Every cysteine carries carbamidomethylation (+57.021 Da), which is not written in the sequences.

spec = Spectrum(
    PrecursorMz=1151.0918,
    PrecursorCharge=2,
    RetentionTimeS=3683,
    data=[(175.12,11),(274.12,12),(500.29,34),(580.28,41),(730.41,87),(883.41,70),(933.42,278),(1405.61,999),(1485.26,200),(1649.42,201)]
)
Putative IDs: {"LSWLLVLAPPYDTPEGTSADR": "weak, 60%"}
Measured neutral mass: 2300.169 Da
Ions assigned:
175.12 → y1
933.42 → y9
1405.61 → y13
500.29 → b4
274.12 → internal SW

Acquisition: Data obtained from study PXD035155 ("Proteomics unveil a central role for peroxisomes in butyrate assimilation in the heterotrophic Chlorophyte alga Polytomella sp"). Origin (species): Polytomella sp. SAG 198.80. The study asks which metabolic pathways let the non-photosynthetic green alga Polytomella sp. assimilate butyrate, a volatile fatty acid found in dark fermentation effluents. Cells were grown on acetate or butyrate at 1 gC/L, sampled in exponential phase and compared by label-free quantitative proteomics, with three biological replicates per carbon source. The sample: strain: SAG 198.80; material: cells; medium: HBP medium with butyrate (1 gC/L); time: exponential growth phase. Digestion: trypsin. Tandem mass spectra were obtained on Q Exactive HF.